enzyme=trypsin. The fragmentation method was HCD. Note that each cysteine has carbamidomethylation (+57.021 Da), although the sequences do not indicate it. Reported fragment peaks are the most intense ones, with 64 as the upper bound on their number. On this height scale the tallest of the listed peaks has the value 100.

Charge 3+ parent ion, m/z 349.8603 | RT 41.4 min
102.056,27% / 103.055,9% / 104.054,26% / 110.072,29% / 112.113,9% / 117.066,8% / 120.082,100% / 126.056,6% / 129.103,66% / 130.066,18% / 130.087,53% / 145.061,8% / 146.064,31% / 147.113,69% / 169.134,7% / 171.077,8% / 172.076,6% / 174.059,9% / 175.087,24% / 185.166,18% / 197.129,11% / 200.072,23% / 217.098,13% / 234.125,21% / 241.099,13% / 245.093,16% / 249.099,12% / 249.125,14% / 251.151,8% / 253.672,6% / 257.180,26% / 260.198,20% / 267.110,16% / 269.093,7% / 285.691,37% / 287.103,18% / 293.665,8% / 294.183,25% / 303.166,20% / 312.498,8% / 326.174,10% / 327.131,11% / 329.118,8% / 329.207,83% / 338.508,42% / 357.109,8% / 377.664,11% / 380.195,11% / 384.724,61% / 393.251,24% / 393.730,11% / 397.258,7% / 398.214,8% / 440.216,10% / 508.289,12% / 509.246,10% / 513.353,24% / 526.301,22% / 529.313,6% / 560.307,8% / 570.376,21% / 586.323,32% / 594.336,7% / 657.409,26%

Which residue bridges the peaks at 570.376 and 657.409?
A difference of 87.033 is observed; it matches serine (S), residue mass 87.032.

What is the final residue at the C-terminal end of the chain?
Lysine, written K.

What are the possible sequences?
* NFESGPRIK: 0.99

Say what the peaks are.
147.11 is y1 | 260.20 is y2 | 513.35 is y4 | 257.18 is y4²⁺ | 570.38 is y5 | 285.69 is y5²⁺ | 657.41 is y6 | 329.21 is y6²⁺ | 393.73 is y7²⁺ | 129.10 is y1-H2O | 130.09 is y1-NH3 | 384.72 is y7-H2O²⁺ | 245.09 is b2-NH3 | 234.13 is a2 | 117.07 is internal SG-CO | 145.06 is internal SG | 398.21 is internal SGPR | 102.06 is imm(E) | 120.08 is imm(F)

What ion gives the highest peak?
For m/z 120.082, the assignment is imm(F): the immonium ion of phenylalanine.